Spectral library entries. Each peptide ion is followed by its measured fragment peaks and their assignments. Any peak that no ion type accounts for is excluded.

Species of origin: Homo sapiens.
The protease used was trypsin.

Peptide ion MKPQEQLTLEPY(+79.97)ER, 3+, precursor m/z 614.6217
m/z 322.6254 intensité 3 y4 2+
m/z 371.1918 intensité 3 int EQL
m/z 378.1386 intensité 4 y5-H2O 2+
m/z 387.1541 intensité 3 y5 2+
m/z 428.2190 intensité 6 b7 2+
m/z 469.7472 intensité 3 b8-H2O 2+
m/z 485.2149 intensité 4 y7-H2O 2+
m/z 535.2922 intensité 3 b9 2+
m/z 547.1880 intensité 3 y3
m/z 596.2789 intensité 3 b5-H2O
m/z 596.3054 intensité 4 int PQEQL
m/z 599.8210 intensité 3 b10 2+
m/z 626.2379 intensité 3 y4-H2O
m/z 627.2266 intensité 4 y4-NH3
m/z 644.2491 intensité 100 y4
m/z 742.3477 intensité 4 b6
m/z 755.2760 intensité 30 y5-H2O
m/z 773.2964 intensité 20 y5
m/z 791.8574 intensité 6 y12 2+
m/z 855.4404 intensité 9 b7
m/z 886.3751 intensité 25 y6
m/z 938.4798 intensité 7 b8-H2O
m/z 956.4846 intensité 8 b8
m/z 987.4254 intensité 6 y7
m/z 1198.6135 intensité 4 b10
Confidence: 99%